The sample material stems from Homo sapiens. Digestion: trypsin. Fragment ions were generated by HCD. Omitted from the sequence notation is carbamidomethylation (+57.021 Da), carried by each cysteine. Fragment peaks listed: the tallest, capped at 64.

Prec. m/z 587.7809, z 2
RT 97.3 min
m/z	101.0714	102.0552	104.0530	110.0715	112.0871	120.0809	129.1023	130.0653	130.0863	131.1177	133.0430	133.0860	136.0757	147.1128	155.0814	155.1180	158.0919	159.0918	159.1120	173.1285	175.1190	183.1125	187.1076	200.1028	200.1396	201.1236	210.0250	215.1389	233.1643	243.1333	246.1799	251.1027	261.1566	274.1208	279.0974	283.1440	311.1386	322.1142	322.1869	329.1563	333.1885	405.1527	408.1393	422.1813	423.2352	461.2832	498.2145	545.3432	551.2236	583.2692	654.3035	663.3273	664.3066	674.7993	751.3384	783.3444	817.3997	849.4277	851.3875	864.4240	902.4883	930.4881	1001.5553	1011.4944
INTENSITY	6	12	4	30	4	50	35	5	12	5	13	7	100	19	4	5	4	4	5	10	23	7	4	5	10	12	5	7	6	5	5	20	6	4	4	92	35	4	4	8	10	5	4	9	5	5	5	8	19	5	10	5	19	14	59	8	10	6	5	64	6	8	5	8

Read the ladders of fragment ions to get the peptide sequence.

The precursor m/z of 587.7809 at charge 2+ translates to a neutral mass of 1173.547 Da.

Here is the y series, read from the C-terminus and starting from water plus a proton (19.018):
y1 175.1190: +156.1012 = R
y3 422.1813: +247.0623 = tentatively C(+57.02) + S, order unknown
y4 551.2236: +129.0423 = E
y5 664.3066: +113.0830 = L/I
y6 751.3384: +87.0318 = S
y7 864.4240: +113.0856 = L/I
y8 1011.4944: +147.0704 = F
The last y ion falls 163.06 short of MH+, which corresponds to Y

What the steps support is YFLSLE(247.0623 Da)R; they leave the rest open. L = Leu or Ile.

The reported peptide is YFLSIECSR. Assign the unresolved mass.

Gap 247.0623 -> C[+57.0215]S (247.063)
The peptide's calculated mass is 1173.549 Da.

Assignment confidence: 99%
Ions assigned: 102.06 imm E, 112.09 imm R-NH3, 120.08 imm F, 133.04 imm C(cam), 136.08 imm Y, 158.09 y1-NH3, 173.13 int. LS-CO, 175.12 y1, 183.11 int. LS-H2O, 201.12 int. LS, 215.14 int. IE-CO, 243.13 int. IE, 283.14 a2, 311.14 b2, 405.15 y3-NH3, 422.18 y3, 551.22 y4, 664.31 y5, 751.34 y6, 864.42 y7, 1011.49 y8